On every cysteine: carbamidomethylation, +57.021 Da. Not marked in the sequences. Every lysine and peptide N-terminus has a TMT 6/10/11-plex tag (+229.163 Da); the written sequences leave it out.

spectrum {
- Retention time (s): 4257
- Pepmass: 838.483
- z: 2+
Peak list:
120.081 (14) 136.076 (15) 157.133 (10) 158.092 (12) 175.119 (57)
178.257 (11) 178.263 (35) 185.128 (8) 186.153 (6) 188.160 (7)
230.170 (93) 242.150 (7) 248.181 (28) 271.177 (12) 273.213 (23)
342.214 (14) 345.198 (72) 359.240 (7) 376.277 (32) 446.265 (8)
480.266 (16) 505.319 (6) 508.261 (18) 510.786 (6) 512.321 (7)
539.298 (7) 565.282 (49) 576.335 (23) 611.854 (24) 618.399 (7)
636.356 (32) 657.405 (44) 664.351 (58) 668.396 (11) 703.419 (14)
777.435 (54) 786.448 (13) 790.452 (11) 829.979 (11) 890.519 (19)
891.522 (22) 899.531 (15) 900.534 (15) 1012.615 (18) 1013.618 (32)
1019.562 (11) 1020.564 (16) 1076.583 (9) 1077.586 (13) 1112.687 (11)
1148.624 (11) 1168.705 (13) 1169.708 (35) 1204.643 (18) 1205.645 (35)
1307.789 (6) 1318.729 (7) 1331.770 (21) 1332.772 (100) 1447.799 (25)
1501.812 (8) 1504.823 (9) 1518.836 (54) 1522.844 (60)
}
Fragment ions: 175.12 = y1 | 359.24 = y3 | 657.41 = y7 | 786.45 = y8 | 899.53 = y9 | 1012.62 = y10 | 1168.71 = y12 | 1331.77 = y13 | 345.20 = b1 | 508.26 = b2 | 565.28 = b3 | 664.35 = b4 | 777.44 = b5 | 890.52 = b6 | 1019.56 = b7 | 1076.58 = b8 | 1204.64 = b10 | 158.09 = y1-NH3 | 271.18 = y2-NH3 | 342.21 = y3-NH3 | 512.32 = y5-NH3 | 480.27 = a2 | 636.36 = a4 | 157.13 = internal IA-CO | 185.13 = internal IA | 242.15 = internal AGI | 136.08 = imm(Y) | 230.17 = intact tag | 891.52 = b6 iso1 | 900.53 = y9 iso1
Sequences that fit:
1) DYGVLLEGAGIALR (confidence 0.99)
Chemical formula: C73[13C]4H127N18[15N]O22
Share of listed intensity explained: 52%
Bond coverage: 11 of 13
Taxon: Cricetulus griseus
Precursor neutral mass: 1674.951 Da

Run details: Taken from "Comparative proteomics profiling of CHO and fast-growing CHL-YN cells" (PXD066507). The sample was sourced from Cricetulus griseus. Conditions of this sample: tmt channels: CHO-K1-IgG cells, CHL-YN-IgG cells, lung tissue (triplicates); fraction: 12. Digestion: trypsin. For these measurements the instrument was Orbitrap Fusion Lumos and fragmentation was done by HCD.